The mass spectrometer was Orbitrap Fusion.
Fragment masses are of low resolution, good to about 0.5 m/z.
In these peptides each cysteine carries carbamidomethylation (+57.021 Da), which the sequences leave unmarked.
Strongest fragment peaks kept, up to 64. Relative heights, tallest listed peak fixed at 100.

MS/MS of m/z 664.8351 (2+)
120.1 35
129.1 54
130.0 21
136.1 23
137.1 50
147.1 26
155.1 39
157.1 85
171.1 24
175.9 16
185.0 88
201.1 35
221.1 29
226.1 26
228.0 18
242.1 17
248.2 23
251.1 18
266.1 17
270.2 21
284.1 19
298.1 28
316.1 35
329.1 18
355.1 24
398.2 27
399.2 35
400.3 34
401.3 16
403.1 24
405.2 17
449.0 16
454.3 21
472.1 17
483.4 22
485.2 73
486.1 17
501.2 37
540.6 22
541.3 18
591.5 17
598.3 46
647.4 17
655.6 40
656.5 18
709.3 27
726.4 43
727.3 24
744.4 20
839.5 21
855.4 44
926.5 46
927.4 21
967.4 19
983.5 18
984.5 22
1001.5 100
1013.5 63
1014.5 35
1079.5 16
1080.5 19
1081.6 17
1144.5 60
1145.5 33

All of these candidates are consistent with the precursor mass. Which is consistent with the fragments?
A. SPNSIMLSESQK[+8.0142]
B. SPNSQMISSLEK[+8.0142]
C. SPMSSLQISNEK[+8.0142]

Option C: SPMSSLQISNEK[+8.0142].

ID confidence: 99%
Explained peaks:
185.0 b2
157.1 a2
485.2 y4
1013.5 y9
1144.5 y10
137.1 y1-H2O
598.3 y5
926.5 y8
726.4 y6
655.6 precursor-H2O 2+
155.1 y1
316.1 b3
1014.5 y9 iso1
1145.5 y10 iso1
298.1 b3-H2O
398.2 y3
709.3 y6-NH3
727.3 y6 iso1
403.1 b4
927.4 y8 iso1
839.5 y7
284.1 y2
472.1 b5-H2O
486.1 y4 iso1